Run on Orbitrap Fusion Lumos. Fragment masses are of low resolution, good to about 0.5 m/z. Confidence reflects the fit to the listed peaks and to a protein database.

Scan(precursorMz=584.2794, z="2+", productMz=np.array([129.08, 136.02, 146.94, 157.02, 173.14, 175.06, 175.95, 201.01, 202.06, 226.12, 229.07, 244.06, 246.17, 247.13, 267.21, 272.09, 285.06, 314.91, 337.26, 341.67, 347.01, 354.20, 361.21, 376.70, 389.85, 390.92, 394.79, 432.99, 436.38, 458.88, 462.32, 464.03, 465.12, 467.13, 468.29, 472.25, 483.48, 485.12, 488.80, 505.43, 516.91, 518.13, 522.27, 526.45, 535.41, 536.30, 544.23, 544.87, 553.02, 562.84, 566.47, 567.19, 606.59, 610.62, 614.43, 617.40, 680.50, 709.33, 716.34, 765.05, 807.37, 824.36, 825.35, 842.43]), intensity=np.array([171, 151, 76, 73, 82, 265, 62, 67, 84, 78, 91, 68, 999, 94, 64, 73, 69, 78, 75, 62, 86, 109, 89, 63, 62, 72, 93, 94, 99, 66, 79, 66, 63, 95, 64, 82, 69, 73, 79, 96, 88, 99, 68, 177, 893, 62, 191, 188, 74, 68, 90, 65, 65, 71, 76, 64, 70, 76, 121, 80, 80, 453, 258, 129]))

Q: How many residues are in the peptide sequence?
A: It contains 9 residues.

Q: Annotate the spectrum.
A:
  175.06 y1+
  246.17 y2+
  361.21 y3+
  716.34 y6+
  285.06 b2+
  807.37 b6+
  157.02 y1-H2O+
  229.07 y2-NH3+
  472.25 y4-H2O+
  267.21 b2-H2O+
  354.20 b3-H3PO4+
  467.13 b4-H3PO4+
  709.33 b6-H3PO4+
  824.36 b7-H3PO4+
  129.08 a1+
  535.41 parent-H3PO4++
  825.35 b7-H3PO4+ iso1

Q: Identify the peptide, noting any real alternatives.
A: RQS[+79.9663]LIEDAR
Confidence in the match: 0.99